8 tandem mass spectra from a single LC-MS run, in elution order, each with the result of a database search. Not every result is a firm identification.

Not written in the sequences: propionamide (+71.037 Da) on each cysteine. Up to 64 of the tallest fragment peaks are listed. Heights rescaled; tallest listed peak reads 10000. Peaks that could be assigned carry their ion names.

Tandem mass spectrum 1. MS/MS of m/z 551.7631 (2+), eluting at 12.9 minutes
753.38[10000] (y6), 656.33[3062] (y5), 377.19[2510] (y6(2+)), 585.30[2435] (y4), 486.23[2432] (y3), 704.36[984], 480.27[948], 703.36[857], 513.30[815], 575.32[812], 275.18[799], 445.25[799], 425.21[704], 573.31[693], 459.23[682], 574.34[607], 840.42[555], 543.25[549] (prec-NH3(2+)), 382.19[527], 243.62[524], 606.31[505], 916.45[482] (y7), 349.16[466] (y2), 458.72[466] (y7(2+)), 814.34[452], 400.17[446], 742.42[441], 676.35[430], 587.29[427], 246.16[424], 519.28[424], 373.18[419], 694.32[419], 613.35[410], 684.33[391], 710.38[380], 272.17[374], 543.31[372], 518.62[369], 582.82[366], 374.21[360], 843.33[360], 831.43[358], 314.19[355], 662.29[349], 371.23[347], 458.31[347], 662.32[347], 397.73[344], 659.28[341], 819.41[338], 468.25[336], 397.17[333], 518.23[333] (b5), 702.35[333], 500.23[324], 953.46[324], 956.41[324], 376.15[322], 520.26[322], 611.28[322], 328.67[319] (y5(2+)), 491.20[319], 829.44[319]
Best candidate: GEYPAVHCR
Confidence: 0.99

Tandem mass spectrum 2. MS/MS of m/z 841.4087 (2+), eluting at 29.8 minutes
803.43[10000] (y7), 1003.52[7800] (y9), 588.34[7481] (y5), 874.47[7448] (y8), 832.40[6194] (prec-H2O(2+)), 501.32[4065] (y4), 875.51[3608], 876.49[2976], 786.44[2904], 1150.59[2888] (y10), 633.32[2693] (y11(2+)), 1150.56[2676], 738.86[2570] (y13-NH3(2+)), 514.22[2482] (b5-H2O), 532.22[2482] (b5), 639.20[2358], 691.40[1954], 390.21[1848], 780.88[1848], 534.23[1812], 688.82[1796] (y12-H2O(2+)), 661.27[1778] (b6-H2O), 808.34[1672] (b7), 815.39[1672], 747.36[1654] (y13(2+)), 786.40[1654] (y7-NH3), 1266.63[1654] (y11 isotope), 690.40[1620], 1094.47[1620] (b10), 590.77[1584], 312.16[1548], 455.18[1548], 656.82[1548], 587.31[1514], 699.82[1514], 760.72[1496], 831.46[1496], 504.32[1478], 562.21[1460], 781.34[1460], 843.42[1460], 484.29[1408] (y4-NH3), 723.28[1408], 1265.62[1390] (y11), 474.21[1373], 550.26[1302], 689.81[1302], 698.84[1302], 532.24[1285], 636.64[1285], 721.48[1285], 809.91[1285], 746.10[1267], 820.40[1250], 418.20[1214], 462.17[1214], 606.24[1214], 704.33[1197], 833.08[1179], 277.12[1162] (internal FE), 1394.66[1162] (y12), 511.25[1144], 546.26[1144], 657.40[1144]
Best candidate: STVEDFEANTSPTKR
Confidence: 0.99

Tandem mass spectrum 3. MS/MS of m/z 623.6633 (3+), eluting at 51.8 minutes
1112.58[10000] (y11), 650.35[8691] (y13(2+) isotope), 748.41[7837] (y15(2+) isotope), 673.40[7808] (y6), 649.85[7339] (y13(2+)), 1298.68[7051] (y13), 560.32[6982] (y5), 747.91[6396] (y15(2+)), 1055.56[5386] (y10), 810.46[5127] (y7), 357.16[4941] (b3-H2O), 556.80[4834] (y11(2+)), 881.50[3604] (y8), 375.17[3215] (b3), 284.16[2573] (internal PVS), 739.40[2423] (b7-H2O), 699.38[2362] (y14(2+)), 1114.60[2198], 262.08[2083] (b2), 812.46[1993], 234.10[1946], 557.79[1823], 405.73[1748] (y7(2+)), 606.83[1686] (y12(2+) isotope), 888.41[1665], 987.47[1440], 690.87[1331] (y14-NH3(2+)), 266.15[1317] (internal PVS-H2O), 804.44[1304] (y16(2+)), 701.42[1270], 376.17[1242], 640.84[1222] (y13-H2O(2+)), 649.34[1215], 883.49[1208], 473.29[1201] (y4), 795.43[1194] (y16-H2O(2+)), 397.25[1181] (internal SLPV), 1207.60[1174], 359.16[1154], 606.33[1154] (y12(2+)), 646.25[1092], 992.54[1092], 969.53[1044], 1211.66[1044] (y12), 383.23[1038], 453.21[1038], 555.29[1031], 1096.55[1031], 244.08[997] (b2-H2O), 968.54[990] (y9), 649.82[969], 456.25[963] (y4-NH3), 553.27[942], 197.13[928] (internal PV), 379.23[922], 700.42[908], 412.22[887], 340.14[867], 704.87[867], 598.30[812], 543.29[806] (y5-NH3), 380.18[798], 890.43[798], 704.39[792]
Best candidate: CSLPVSVGSSAHLSQGLR
Confidence: 0.99

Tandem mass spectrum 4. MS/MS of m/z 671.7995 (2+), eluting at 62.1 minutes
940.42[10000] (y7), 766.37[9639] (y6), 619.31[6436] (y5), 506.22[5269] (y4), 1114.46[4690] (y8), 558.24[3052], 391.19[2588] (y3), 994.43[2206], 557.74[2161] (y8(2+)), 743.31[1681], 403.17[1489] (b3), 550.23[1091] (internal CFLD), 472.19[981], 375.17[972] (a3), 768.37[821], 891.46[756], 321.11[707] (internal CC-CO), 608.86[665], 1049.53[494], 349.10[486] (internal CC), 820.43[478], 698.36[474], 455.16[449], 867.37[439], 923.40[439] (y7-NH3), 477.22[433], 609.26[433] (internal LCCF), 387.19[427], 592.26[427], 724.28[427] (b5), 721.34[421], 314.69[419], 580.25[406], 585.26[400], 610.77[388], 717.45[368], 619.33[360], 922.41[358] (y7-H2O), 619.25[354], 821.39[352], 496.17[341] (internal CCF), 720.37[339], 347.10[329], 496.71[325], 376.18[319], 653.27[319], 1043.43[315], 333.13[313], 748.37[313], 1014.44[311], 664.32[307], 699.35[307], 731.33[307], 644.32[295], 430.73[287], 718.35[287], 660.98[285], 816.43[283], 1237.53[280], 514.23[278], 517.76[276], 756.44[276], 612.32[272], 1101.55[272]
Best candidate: DLCCFLDSER
Confidence: 0.99

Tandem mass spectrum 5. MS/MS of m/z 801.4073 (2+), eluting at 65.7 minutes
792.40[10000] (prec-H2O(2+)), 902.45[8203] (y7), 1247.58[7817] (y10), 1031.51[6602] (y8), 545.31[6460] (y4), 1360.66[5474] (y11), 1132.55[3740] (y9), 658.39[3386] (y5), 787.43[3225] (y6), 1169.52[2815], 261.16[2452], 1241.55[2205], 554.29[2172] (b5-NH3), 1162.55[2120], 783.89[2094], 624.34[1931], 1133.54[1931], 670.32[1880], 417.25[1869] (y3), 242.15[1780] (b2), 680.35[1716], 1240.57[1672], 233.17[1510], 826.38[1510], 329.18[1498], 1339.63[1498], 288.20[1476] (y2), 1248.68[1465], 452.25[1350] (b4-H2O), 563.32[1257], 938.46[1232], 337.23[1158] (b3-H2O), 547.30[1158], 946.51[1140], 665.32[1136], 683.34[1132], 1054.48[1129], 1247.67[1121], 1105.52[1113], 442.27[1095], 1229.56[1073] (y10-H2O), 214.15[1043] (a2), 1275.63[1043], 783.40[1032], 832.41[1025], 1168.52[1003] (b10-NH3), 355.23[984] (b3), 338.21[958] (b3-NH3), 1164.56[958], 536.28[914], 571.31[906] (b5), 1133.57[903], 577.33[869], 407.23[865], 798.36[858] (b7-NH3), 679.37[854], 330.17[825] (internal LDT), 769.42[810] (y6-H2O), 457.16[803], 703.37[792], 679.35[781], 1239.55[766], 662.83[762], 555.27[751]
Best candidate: QILDTEDELQELR
Confidence: 0.99

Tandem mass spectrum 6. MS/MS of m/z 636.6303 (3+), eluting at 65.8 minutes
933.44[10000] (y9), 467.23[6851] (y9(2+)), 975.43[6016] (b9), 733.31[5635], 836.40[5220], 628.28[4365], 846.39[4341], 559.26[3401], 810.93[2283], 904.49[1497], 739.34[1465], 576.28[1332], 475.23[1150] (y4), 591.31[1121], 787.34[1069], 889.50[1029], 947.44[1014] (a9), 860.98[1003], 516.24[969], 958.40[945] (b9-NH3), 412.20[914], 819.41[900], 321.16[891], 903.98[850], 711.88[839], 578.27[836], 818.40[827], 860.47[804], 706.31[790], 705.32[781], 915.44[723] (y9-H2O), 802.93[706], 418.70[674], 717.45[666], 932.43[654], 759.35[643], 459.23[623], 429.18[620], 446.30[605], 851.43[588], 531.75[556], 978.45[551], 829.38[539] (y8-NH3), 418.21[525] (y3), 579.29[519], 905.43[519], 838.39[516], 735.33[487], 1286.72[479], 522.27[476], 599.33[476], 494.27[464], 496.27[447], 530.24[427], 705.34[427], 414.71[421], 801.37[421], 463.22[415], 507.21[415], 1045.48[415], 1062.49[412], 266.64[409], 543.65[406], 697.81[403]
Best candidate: NCLGTSEAQSNLSGGENR
Confidence: 0.60

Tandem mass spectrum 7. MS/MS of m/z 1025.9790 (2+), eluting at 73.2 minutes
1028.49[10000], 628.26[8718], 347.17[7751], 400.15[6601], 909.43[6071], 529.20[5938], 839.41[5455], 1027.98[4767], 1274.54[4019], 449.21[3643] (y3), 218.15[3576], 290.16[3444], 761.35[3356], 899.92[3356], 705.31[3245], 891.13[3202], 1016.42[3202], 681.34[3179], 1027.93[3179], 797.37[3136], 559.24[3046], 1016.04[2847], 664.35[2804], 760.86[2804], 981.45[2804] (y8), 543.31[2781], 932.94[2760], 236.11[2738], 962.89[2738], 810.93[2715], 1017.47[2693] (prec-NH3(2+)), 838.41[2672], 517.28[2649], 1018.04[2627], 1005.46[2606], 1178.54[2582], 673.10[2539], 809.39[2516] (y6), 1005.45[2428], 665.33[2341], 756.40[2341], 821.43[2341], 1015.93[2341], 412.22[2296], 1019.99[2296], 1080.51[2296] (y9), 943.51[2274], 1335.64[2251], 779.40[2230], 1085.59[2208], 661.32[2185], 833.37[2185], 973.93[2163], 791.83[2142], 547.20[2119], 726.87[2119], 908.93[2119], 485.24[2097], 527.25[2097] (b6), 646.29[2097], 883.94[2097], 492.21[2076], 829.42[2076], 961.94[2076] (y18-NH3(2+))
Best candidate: (pyro)-QTVTGGDSEIVDGFNVCQK
Confidence: 0.90

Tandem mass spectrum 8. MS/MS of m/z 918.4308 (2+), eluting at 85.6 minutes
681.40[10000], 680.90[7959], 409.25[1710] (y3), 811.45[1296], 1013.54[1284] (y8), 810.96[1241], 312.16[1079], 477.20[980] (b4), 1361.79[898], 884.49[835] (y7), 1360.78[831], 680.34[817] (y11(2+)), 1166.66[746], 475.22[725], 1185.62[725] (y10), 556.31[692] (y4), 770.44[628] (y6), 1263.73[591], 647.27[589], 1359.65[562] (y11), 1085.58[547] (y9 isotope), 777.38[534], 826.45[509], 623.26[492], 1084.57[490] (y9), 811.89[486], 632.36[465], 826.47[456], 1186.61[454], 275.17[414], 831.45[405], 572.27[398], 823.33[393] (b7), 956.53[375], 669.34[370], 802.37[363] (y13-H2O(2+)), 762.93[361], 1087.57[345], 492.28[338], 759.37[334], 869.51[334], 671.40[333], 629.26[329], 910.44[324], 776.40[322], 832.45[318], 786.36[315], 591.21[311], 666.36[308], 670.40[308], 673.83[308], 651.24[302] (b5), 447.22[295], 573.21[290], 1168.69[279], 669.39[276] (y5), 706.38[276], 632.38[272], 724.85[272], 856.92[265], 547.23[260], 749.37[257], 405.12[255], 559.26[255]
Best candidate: DVFDCTAENTLFYVK
Confidence: 0.99
Another precursor seems to contribute: DVPYPPPLSPAIEAIQK, 2+, precursor 918.01. Ions: y2 275.17, b3 312.16, b4 475.22, b5 572.27, y8 869.51, y9 956.53, y12 1263.73, y13 1360.78

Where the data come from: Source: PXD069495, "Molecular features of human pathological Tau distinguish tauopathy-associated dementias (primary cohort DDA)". Sampled organism(s): Homo sapiens. Experimental condition: material: cerebral cortex; clinical group: Alzheimer disease; extract: sarkosyl-insoluble fraction. Proteolytic enzyme: trypsin. The instrument in this experiment was timsTOF Pro.